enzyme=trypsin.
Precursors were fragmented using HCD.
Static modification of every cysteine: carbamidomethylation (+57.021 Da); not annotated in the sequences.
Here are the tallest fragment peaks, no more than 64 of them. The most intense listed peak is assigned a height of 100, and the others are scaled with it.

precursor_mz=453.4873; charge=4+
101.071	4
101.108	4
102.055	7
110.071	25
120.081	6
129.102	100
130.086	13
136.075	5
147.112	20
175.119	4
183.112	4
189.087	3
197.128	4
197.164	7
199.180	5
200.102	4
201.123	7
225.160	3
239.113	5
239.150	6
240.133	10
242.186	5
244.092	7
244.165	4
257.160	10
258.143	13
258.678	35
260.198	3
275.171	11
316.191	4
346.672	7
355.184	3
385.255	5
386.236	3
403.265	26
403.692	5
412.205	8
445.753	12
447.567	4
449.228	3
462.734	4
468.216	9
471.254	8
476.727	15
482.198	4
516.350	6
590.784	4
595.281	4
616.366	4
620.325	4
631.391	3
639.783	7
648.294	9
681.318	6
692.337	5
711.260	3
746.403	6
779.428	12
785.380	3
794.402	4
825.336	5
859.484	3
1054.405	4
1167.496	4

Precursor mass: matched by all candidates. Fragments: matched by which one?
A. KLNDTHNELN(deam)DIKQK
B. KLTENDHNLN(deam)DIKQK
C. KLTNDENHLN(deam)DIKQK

Answer: A, KLNDTHNELN(deam)DIKQK. In terms of matched b and y ions, the counts are 18 for A, 13 for B and 14 for C.

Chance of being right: 99%
Identified fragments:
* 101.071 = immonium Q
* 101.108 = a1
* 102.055 = immonium E
* 110.071 = immonium H
* 129.102 = y1-H2O
* 130.086 = y1-NH3
* 147.112 = y1
* 225.160 = b2-NH3
* 239.113 = internal-TH
* 242.186 = b2
* 244.092 = internal-NE
* 257.160 = y2-H2O
* 258.143 = y2-NH3
* 258.678 = y4 2+
* 275.171 = y2
* 316.191 = y5 2+
* 346.672 = b6-NH3 2+
* 355.184 = b6 2+
* 385.255 = y3-H2O
* 386.236 = y3-NH3
* 403.265 = y3
* 403.692 = b7-NH3 2+
* 412.205 = b7 2+
* 447.567 = y11 3+
* 449.228 = prec-NH3 4+
* 468.216 = b8-NH3 2+
* 471.254 = b4
* 476.727 = b8 2+
* 482.198 = internal-THNE
* 516.350 = y4
* 590.784 = b10 2+
* 620.325 = y10 2+
* 639.783 = b11-NH3 2+
* 648.294 = b11 2+
* 692.337 = b6-NH3
* 746.403 = y6
* 785.380 = y13 2+
* 859.484 = y7